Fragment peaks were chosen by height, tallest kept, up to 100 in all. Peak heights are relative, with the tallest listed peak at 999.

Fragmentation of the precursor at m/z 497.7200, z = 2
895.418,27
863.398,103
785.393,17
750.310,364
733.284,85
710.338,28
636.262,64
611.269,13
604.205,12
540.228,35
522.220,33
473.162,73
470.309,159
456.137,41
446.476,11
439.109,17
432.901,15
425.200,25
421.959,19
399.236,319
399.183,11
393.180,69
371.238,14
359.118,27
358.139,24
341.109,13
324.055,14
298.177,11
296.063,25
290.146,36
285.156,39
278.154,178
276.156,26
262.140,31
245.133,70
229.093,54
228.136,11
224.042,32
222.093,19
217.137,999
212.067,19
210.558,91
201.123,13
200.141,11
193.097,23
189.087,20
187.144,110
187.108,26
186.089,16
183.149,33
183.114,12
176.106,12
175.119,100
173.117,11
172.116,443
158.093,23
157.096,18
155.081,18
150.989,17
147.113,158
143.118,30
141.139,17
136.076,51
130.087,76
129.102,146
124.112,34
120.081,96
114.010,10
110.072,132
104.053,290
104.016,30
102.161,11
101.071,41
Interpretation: MINNEDMK (high)
PTMs: none | Formula: C39H67N11O15S2 | Calculated mass: 993.4260 Da | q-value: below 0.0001 | Organism: Bacillus subtilis | Precursor neutral mass: 993.425 Da | Order taken from the database: none
Ions assigned: 104.05 immonium M; 129.10 y1-H2O+; 130.09 y1-NH3+; 147.11 y1+; 200.14 IN-CO internal; 217.14 a2+; 228.14 IN internal; 229.09 NN internal; 245.13 b2+; 278.15 y2+; 341.11 NED-H2O internal; 358.14 NNE internal; 359.12 NED internal; 393.18 y3+; 473.16 NNED internal; 522.22 y4+; 636.26 y5+; 733.28 y6-NH3+; 750.31 y6+; 863.40 y7+

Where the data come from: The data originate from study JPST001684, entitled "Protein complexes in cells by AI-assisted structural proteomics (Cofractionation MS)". Source species: Bacillus subtilis subsp. subtilis str. 168. Sample conditions: strain: 168. Peptides were generated by digestion with trypsin. For these measurements the instrument was Q Exactive.